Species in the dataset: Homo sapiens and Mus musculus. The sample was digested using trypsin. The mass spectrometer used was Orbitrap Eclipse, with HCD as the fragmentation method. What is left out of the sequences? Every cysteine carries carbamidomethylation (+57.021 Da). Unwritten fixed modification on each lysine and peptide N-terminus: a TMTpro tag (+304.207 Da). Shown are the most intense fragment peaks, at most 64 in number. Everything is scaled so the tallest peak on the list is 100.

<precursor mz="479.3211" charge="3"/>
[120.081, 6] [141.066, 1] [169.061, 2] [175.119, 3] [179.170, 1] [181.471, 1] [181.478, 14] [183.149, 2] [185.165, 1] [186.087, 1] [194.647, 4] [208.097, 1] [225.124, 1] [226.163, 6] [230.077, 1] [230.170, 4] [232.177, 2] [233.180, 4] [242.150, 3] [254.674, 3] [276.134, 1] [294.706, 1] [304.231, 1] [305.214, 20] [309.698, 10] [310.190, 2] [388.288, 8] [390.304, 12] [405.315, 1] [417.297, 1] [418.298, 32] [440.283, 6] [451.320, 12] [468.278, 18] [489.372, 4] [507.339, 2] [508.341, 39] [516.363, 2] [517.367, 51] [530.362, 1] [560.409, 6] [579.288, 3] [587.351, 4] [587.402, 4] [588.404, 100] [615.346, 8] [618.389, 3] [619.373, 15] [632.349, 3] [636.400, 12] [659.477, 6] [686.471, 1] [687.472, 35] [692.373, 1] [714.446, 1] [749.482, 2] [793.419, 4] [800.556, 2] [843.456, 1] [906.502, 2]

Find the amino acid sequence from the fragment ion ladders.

Neutral mass 1434.941 Da (precursor m/z 479.3211, 3+).

The y series is read from the C-terminus and starts from water plus a proton (19.018):
y1 451.320: +432.302 = K(+304.21)
y2 508.341: +57.021 = G
y3 636.400: +128.059 = Q
y4 749.482: +113.082 = L/I
From the final y ion to the whole peptide (MH+): 686.47 = a gap, left open

b fragments, read from the N-terminus, starting with one proton (1.007):
b1 418.298: +417.291 = L/I with the terminal +304.21
b2 517.367: +99.069 = V
b3 588.404: +71.037 = A
b4 687.472: +99.068 = V
b5 800.556: +113.084 = L/I
End of the b ladder to MH+ - H2O: 617.38 = a gap, left open

The peptide LVAVLQGK is the match, with a theoretical mass of 1434.942 Da. Note that the steps do not separate L from I.

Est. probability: 0.99
Annotated peaks: 186.09 [internal-QG], 226.16 [y1^2], 242.15 [internal-LQ], 254.67 [y2^2], 305.21 [intact tag], 310.19 [y3-NH3^2], 390.30 [a1], 418.30 [b1], 451.32 [y1], 489.37 [a2], 508.34 [y2], 517.37 [b2], 560.41 [a3], 588.40 [b3], 618.39 [y3-H2O], 619.37 [y3-NH3], 636.40 [y3], 659.48 [a4], 687.47 [b4], 749.48 [y4], 800.56 [b5]